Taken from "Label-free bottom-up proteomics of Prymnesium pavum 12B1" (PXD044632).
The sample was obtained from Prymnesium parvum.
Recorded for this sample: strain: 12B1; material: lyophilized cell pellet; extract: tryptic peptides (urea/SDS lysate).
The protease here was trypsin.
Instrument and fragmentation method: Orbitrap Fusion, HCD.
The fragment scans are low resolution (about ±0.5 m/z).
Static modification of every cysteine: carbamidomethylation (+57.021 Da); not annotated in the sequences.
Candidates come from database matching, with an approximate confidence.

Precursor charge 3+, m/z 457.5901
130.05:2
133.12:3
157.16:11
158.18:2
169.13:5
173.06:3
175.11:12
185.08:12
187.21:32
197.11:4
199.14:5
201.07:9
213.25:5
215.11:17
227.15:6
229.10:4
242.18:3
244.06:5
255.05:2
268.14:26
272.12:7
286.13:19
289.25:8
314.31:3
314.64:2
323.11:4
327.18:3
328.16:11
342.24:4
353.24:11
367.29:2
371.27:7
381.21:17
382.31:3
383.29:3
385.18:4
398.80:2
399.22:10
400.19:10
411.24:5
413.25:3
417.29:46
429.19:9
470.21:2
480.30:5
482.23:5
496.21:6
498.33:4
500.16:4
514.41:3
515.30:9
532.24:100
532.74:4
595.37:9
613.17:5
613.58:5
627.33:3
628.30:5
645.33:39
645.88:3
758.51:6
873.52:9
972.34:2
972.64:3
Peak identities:
- 532.24: y4
- 417.29: y3
- 645.33: y5
- 268.14: b3-H2O
- 286.13: b3
- 381.21: b4-H2O
- 185.08: b2
- 175.11: y1
- 157.16: a2
- 400.19: y3-NH3
- 399.22: b4
- 595.37: b6-H2O
- 873.52: y7
- 515.30: y4-NH3
- 289.25: y2
- 272.12: y2-NH3
- 758.51: y6
- 480.30: b5-H2O
- 628.30: y5-NH3
- 498.33: b5
- 972.64: y8
- 382.31: b4-H2O isotope
- 627.33: y5-H2O
Possible peptides: {"LATIVDIIDQNR": "99%"}
Modified residues: none
Monoisotopic mass: 1369.7565 Da
Precursor error: -5.9 ppm
Bond coverage: 10 of 11
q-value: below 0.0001
From protein: Ribosomal protein L14e domain-containing protein (AB1Y20_003749, A0AB34J7U6)
Observed mass: 1369.748 Da